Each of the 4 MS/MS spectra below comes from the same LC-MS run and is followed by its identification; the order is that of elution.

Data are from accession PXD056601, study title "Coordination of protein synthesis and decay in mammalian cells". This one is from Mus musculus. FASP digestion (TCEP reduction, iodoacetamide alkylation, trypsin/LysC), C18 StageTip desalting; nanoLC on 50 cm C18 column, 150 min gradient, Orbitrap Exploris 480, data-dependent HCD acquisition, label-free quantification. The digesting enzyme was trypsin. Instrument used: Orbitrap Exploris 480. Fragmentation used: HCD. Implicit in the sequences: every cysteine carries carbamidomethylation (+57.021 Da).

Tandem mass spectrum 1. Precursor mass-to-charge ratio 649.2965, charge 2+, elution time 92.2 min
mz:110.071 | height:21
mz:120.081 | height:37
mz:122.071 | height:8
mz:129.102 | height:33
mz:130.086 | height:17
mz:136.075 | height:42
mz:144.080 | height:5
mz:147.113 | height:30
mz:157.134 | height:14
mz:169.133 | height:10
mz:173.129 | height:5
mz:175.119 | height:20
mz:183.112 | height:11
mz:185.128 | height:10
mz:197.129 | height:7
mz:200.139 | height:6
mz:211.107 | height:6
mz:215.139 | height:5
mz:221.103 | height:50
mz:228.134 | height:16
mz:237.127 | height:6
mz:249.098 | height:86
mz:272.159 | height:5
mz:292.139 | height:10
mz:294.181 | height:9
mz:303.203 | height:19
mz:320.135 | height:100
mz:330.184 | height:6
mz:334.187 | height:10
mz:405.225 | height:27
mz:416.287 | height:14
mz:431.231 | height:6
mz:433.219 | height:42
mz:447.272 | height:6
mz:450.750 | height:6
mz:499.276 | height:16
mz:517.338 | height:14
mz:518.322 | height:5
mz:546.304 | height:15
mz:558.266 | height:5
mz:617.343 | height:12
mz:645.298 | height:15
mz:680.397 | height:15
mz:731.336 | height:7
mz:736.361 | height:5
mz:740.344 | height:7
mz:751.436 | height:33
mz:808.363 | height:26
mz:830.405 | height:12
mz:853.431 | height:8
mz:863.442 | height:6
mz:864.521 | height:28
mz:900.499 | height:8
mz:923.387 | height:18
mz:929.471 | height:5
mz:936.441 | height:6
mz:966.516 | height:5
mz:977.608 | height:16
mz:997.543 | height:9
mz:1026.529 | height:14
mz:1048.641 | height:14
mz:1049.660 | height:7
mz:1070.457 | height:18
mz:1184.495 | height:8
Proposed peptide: LNFDYSYGYR, 0.99
PTMs: none
Calculated mass: 1296.5775 Da
Error: +0.7 ppm
From protein: La ribonucleoprotein 1B (Larp1b, F6U5V1)
Identified fragments:
mz:110.071 | height:21 | id:?
mz:120.081 | height:37 | id:immonium F
mz:122.071 | height:8 | id:?
mz:129.102 | height:33 | id:?
mz:130.086 | height:17 | id:?
mz:136.075 | height:42 | id:immonium Y
mz:144.080 | height:5 | id:?
mz:147.113 | height:30 | id:?
mz:157.134 | height:14 | id:?
mz:169.133 | height:10 | id:?
mz:173.129 | height:5 | id:?
mz:175.119 | height:20 | id:y1
mz:183.112 | height:11 | id:?
mz:185.128 | height:10 | id:?
mz:197.129 | height:7 | id:?
mz:200.139 | height:6 | id:a2
mz:211.107 | height:6 | id:b2-NH3
mz:215.139 | height:5 | id:?
mz:221.103 | height:50 | id:?
mz:228.134 | height:16 | id:b2
mz:237.127 | height:6 | id:?
mz:249.098 | height:86 | id:?
mz:272.159 | height:5 | id:?
mz:292.139 | height:10 | id:?
mz:294.181 | height:9 | id:?
mz:303.203 | height:19 | id:?
mz:320.135 | height:100 | id:?
mz:330.184 | height:6 | id:?
mz:334.187 | height:10 | id:?
mz:405.225 | height:27 | id:?
mz:416.287 | height:14 | id:?
mz:431.231 | height:6 | id:?
mz:433.219 | height:42 | id:?
mz:447.272 | height:6 | id:?
mz:450.750 | height:6 | id:?
mz:499.276 | height:16 | id:?
mz:517.338 | height:14 | id:?
mz:518.322 | height:5 | id:?
mz:546.304 | height:15 | id:?
mz:558.266 | height:5 | id:y4
mz:617.343 | height:12 | id:?
mz:645.298 | height:15 | id:y5
mz:680.397 | height:15 | id:?
mz:731.336 | height:7 | id:?
mz:736.361 | height:5 | id:?
mz:740.344 | height:7 | id:?
mz:751.436 | height:33 | id:?
mz:808.363 | height:26 | id:y6
mz:830.405 | height:12 | id:?
mz:853.431 | height:8 | id:?
mz:863.442 | height:6 | id:?
mz:864.521 | height:28 | id:?
mz:900.499 | height:8 | id:?
mz:923.387 | height:18 | id:y7
mz:929.471 | height:5 | id:?
mz:936.441 | height:6 | id:?
mz:966.516 | height:5 | id:?
mz:977.608 | height:16 | id:?
mz:997.543 | height:9 | id:?
mz:1026.529 | height:14 | id:?
mz:1048.641 | height:14 | id:?
mz:1049.660 | height:7 | id:?
mz:1070.457 | height:18 | id:y8
mz:1184.495 | height:8 | id:y9

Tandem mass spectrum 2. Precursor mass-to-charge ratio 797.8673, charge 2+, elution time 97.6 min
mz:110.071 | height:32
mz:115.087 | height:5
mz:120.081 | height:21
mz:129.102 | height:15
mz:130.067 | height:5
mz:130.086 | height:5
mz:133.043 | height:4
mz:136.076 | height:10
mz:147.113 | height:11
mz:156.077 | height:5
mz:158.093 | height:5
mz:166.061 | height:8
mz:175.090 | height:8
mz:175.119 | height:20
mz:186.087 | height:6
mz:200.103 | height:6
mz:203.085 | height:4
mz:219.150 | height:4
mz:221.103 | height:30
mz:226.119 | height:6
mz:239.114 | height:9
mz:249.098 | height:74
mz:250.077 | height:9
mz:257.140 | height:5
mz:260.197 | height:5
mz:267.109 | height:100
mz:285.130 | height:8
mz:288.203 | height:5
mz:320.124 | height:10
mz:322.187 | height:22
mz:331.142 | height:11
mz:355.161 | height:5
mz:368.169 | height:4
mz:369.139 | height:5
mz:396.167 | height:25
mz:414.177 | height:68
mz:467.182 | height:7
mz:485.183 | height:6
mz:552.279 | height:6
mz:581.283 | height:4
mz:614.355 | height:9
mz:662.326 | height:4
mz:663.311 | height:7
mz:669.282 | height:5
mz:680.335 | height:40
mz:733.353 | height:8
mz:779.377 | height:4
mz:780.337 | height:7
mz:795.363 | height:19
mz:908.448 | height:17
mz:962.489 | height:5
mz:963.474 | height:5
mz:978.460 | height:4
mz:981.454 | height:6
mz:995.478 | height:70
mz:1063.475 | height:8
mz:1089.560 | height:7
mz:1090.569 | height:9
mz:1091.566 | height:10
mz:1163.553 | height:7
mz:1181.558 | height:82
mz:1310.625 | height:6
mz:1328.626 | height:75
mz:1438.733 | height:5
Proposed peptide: EHFWSIDQTEFR, 0.99
PTMs: none
Calculated mass: 1593.7212 Da
Error: -0.7 ppm
From protein: Myoferlin (Myof, Q69ZN7)
Identified fragments:
mz:110.071 | height:32 | id:immonium H
mz:115.087 | height:5 | id:?
mz:120.081 | height:21 | id:immonium F
mz:129.102 | height:15 | id:?
mz:130.067 | height:5 | id:?
mz:130.086 | height:5 | id:?
mz:133.043 | height:4 | id:?
mz:136.076 | height:10 | id:?
mz:147.113 | height:11 | id:?
mz:156.077 | height:5 | id:?
mz:158.093 | height:5 | id:y1-NH3
mz:166.061 | height:8 | id:?
mz:175.090 | height:8 | id:?
mz:175.119 | height:20 | id:y1
mz:186.087 | height:6 | id:?
mz:200.103 | height:6 | id:?
mz:203.085 | height:4 | id:?
mz:219.150 | height:4 | id:?
mz:221.103 | height:30 | id:?
mz:226.119 | height:6 | id:?
mz:239.114 | height:9 | id:a2
mz:249.098 | height:74 | id:b2-H2O
mz:250.077 | height:9 | id:?
mz:257.140 | height:5 | id:?
mz:260.197 | height:5 | id:?
mz:267.109 | height:100 | id:b2
mz:285.130 | height:8 | id:?
mz:288.203 | height:5 | id:?
mz:320.124 | height:10 | id:?
mz:322.187 | height:22 | id:y2
mz:331.142 | height:11 | id:?
mz:355.161 | height:5 | id:?
mz:368.169 | height:4 | id:?
mz:369.139 | height:5 | id:?
mz:396.167 | height:25 | id:b3-H2O
mz:414.177 | height:68 | id:b3
mz:467.182 | height:7 | id:?
mz:485.183 | height:6 | id:?
mz:552.279 | height:6 | id:y4
mz:581.283 | height:4 | id:?
mz:614.355 | height:9 | id:?
mz:662.326 | height:4 | id:y5-H2O
mz:663.311 | height:7 | id:y5-NH3
mz:669.282 | height:5 | id:b5-H2O
mz:680.335 | height:40 | id:y5
mz:733.353 | height:8 | id:y11(2+)
mz:779.377 | height:4 | id:?
mz:780.337 | height:7 | id:?
mz:795.363 | height:19 | id:y6
mz:908.448 | height:17 | id:y7
mz:962.489 | height:5 | id:?
mz:963.474 | height:5 | id:?
mz:978.460 | height:4 | id:y8-NH3
mz:981.454 | height:6 | id:?
mz:995.478 | height:70 | id:y8
mz:1063.475 | height:8 | id:?
mz:1089.560 | height:7 | id:?
mz:1090.569 | height:9 | id:?
mz:1091.566 | height:10 | id:?
mz:1163.553 | height:7 | id:y9-H2O
mz:1181.558 | height:82 | id:y9
mz:1310.625 | height:6 | id:y10-H2O
mz:1328.626 | height:75 | id:y10
mz:1438.733 | height:5 | id:?

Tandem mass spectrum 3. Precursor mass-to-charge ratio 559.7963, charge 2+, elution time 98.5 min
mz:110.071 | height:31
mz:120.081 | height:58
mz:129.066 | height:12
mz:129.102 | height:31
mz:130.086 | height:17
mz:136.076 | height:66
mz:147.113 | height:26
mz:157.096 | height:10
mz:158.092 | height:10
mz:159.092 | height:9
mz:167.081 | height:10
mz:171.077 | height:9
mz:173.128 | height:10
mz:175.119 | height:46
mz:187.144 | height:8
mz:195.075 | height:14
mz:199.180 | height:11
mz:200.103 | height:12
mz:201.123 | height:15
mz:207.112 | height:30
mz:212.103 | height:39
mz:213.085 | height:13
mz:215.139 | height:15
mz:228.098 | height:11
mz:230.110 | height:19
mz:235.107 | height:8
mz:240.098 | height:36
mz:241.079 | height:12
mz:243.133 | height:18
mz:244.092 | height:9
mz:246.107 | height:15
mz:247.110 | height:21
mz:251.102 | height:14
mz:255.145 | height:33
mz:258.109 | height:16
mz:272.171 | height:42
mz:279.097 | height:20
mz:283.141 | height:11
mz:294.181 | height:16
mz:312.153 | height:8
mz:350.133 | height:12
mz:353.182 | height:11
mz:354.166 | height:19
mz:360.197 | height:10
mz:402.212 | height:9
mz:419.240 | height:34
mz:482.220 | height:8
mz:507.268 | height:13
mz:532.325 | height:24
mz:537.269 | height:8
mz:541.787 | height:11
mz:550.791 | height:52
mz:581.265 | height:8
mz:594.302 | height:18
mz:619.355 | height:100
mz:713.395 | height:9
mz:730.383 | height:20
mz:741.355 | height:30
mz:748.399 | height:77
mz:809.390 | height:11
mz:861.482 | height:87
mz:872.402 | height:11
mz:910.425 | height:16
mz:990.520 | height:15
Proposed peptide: QELESLFPR, 0.99
PTMs: none
Calculated mass: 1117.5768 Da
Error: +1.1 ppm
From protein: Tubulin-specific chaperone D (Tbcd, Q8BYA0)
Identified fragments:
mz:110.071 | height:31 | id:?
mz:120.081 | height:58 | id:immonium F
mz:129.066 | height:12 | id:?
mz:129.102 | height:31 | id:?
mz:130.086 | height:17 | id:?
mz:136.076 | height:66 | id:?
mz:147.113 | height:26 | id:?
mz:157.096 | height:10 | id:?
mz:158.092 | height:10 | id:y1-NH3
mz:159.092 | height:9 | id:?
mz:167.081 | height:10 | id:?
mz:171.077 | height:9 | id:?
mz:173.128 | height:10 | id:internal SL-CO
mz:175.119 | height:46 | id:y1
mz:187.144 | height:8 | id:?
mz:195.075 | height:14 | id:?
mz:199.180 | height:11 | id:?
mz:200.103 | height:12 | id:?
mz:201.123 | height:15 | id:internal SL
mz:207.112 | height:30 | id:?
mz:212.103 | height:39 | id:?
mz:213.085 | height:13 | id:?
mz:215.139 | height:15 | id:internal EL-CO
mz:228.098 | height:11 | id:?
mz:230.110 | height:19 | id:a2
mz:235.107 | height:8 | id:?
mz:240.098 | height:36 | id:b2-H2O
mz:241.079 | height:12 | id:b2-NH3
mz:243.133 | height:18 | id:internal EL
mz:244.092 | height:9 | id:?
mz:246.107 | height:15 | id:?
mz:247.110 | height:21 | id:?
mz:251.102 | height:14 | id:?
mz:255.145 | height:33 | id:y2-NH3
mz:258.109 | height:16 | id:b2
mz:272.171 | height:42 | id:y2
mz:279.097 | height:20 | id:?
mz:283.141 | height:11 | id:?
mz:294.181 | height:16 | id:?
mz:312.153 | height:8 | id:?
mz:350.133 | height:12 | id:?
mz:353.182 | height:11 | id:b3-H2O
mz:354.166 | height:19 | id:b3-NH3
mz:360.197 | height:10 | id:?
mz:402.212 | height:9 | id:y3-NH3
mz:419.240 | height:34 | id:y3
mz:482.220 | height:8 | id:b4-H2O
mz:507.268 | height:13 | id:?
mz:532.325 | height:24 | id:y4
mz:537.269 | height:8 | id:?
mz:541.787 | height:11 | id:?
mz:550.791 | height:52 | id:p-H2O(2+)
mz:581.265 | height:8 | id:?
mz:594.302 | height:18 | id:?
mz:619.355 | height:100 | id:y5
mz:713.395 | height:9 | id:?
mz:730.383 | height:20 | id:y6-H2O
mz:741.355 | height:30 | id:?
mz:748.399 | height:77 | id:y6
mz:809.390 | height:11 | id:?
mz:861.482 | height:87 | id:y7
mz:872.402 | height:11 | id:?
mz:910.425 | height:16 | id:?
mz:990.520 | height:15 | id:y8
Another precursor seems to contribute: AYDYLIQNTSFANR/3 at m/z 559.27, with 235.107 [b2], 350.133 [b3], 360.197 [y3], 507.268 [y4], 594.302 [y5], 809.390 [y7]

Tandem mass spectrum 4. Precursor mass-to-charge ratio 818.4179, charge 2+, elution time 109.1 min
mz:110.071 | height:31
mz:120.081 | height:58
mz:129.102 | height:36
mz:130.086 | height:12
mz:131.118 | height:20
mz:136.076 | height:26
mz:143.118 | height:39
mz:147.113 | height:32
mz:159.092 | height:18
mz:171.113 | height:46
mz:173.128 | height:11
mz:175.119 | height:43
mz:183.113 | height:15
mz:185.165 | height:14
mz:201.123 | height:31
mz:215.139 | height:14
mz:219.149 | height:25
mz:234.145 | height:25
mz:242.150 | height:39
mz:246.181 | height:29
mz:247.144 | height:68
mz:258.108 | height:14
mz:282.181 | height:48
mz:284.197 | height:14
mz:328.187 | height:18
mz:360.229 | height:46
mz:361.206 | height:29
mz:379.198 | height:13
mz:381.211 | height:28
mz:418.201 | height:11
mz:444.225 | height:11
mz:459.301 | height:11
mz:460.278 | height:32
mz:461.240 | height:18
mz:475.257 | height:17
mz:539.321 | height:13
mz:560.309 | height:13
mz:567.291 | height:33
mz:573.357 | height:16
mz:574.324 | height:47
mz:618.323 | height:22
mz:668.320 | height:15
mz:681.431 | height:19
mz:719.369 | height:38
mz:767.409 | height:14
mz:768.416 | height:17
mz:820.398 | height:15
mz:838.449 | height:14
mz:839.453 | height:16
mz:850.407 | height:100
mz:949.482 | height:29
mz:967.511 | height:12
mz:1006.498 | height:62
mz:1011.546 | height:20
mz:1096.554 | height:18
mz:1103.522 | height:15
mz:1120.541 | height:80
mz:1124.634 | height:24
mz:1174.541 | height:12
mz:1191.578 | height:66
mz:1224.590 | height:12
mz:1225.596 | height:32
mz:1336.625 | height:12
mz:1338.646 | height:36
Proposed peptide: AVLQEEQASLWFSK, 0.99
PTMs: none
Calculated mass: 1634.8304 Da
Error: -5.6 ppm
From protein: pre-rRNA 2'-O-ribose RNA methyltransferase FTSJ3 (Ftsj3, Q9DBE9)
Identified fragments:
mz:110.071 | height:31 | id:?
mz:120.081 | height:58 | id:immonium F
mz:129.102 | height:36 | id:y1-H2O
mz:130.086 | height:12 | id:y1-NH3
mz:131.118 | height:20 | id:?
mz:136.076 | height:26 | id:?
mz:143.118 | height:39 | id:a2
mz:147.113 | height:32 | id:y1
mz:159.092 | height:18 | id:immonium W
mz:171.113 | height:46 | id:b2
mz:173.128 | height:11 | id:?
mz:175.119 | height:43 | id:?
mz:183.113 | height:15 | id:?
mz:185.165 | height:14 | id:?
mz:201.123 | height:31 | id:?
mz:215.139 | height:14 | id:?
mz:219.149 | height:25 | id:?
mz:234.145 | height:25 | id:y2
mz:242.150 | height:39 | id:?
mz:246.181 | height:29 | id:?
mz:247.144 | height:68 | id:?
mz:258.108 | height:14 | id:?
mz:282.181 | height:48 | id:?
mz:284.197 | height:14 | id:b3
mz:328.187 | height:18 | id:?
mz:360.229 | height:46 | id:?
mz:361.206 | height:29 | id:?
mz:379.198 | height:13 | id:?
mz:381.211 | height:28 | id:y3
mz:418.201 | height:11 | id:?
mz:444.225 | height:11 | id:?
mz:459.301 | height:11 | id:?
mz:460.278 | height:32 | id:?
mz:461.240 | height:18 | id:?
mz:475.257 | height:17 | id:?
mz:539.321 | height:13 | id:?
mz:560.309 | height:13 | id:?
mz:567.291 | height:33 | id:y4
mz:573.357 | height:16 | id:?
mz:574.324 | height:47 | id:?
mz:618.323 | height:22 | id:?
mz:668.320 | height:15 | id:y11-NH3(2+)
mz:681.431 | height:19 | id:?
mz:719.369 | height:38 | id:?
mz:767.409 | height:14 | id:y6
mz:768.416 | height:17 | id:?
mz:820.398 | height:15 | id:?
mz:838.449 | height:14 | id:y7
mz:839.453 | height:16 | id:?
mz:850.407 | height:100 | id:?
mz:949.482 | height:29 | id:y8-NH3
mz:967.511 | height:12 | id:?
mz:1006.498 | height:62 | id:?
mz:1011.546 | height:20 | id:?
mz:1096.554 | height:18 | id:?
mz:1103.522 | height:15 | id:?
mz:1120.541 | height:80 | id:?
mz:1124.634 | height:24 | id:?
mz:1174.541 | height:12 | id:?
mz:1191.578 | height:66 | id:?
mz:1224.590 | height:12 | id:y10
mz:1225.596 | height:32 | id:?
mz:1336.625 | height:12 | id:?
mz:1338.646 | height:36 | id:?